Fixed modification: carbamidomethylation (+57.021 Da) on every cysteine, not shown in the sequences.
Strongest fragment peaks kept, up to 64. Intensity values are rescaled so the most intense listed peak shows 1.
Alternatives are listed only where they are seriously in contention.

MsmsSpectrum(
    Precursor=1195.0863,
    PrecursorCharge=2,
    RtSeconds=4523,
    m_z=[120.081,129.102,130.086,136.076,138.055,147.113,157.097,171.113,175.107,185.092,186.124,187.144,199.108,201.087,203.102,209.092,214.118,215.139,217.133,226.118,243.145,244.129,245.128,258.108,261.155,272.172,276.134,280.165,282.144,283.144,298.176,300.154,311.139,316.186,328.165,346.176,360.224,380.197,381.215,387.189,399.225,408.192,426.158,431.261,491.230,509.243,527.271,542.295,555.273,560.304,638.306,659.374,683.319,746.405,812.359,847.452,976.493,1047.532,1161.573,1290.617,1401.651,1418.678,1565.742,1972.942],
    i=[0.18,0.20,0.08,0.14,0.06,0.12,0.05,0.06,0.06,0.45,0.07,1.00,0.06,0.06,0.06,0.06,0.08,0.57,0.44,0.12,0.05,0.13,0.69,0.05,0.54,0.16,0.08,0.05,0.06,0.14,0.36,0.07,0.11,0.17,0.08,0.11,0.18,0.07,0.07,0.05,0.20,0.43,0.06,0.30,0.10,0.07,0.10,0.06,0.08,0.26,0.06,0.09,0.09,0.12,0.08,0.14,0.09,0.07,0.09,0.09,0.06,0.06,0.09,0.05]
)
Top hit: TITTPFYFQENAETSVEAVNK
ID confidence: 99%
Mass error: +4.0 ppm | Matched intensity: 90% | Protein: Phenylalanine--tRNA ligase beta subunit (pheT, Q73LD8) | Residues: 298-318 | Neutral mass: 2388.158 Da | Stretches of unproven order: T1-I2, P5-Y7
Identified fragments:
120.081 → Imm-F
129.102 → y1-H2O
130.086 → y1-NH3
136.076 → Imm-Y
147.113 → y1
171.113 → int AV
175.107 → int TT-CO
185.092 → int TT-H2O
186.124 → int VN-CO
187.144 → a2
199.108 → int TP
201.087 → int AE
203.102 → int TT
214.118 → int VN
215.139 → b2
217.133 → int PF-CO
243.145 → y2-H2O
244.129 → y2-NH3
245.128 → int PF
258.108 → int QE
261.155 → y2
276.134 → int FQ
282.144 → int TTP-H2O
283.144 → int FY-CO
298.176 → b3-H2O
300.154 → int TTP
311.139 → int FY
316.186 → b3
328.165 → int TPF-H2O
346.176 → int TPF
360.224 → y3
387.189 → int SVEA
399.225 → b4-H2O
408.192 → int PFY
431.261 → y4
509.243 → int TPFY
542.295 → y5-H2O
560.304 → y5
659.374 → y6
683.319 → int PFYFQ
746.405 → y7
812.359 → int PFYFQE
847.452 → y8
976.493 → y9
1047.532 → y10
1161.573 → y11
1290.617 → y12
1401.651 → y13-NH3
1418.678 → y13
1565.742 → y14
1972.942 → y17

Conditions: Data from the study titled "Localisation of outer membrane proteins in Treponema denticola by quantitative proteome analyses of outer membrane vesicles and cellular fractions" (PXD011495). The sample under study is from Treponema denticola ATCC 35405. Conditions of this sample: strain: ATCC 35405. Digested with trypsin. Data were collected on Q Exactive.